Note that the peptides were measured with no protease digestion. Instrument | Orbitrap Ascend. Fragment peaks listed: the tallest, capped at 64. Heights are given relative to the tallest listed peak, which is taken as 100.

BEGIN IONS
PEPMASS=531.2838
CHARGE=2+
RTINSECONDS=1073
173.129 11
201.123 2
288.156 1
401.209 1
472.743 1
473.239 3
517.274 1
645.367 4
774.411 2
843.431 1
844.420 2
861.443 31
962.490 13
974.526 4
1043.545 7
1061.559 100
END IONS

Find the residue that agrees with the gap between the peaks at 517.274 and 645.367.
Observed difference: 128.093. Matching residue: lysine (K). Residue mass: 128.095.

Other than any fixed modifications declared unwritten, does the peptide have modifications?
No, there is none to report.

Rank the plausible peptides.
SLSEKRENV, 98%

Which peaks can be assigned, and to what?
- parent, 1061.559
- y7, 861.443
- a2, 173.129
- y5, 645.367
- y8, 974.526
- y6, 774.411
- y7-NH3, 844.420
- b2, 201.123
- y7-H2O, 843.431
- y4, 517.274
- b8 2+, 472.743
- b3, 288.156

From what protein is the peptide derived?
Monoacylglycerol lipase ABHD2 (ABHD2, P08910), residues 358 to 366.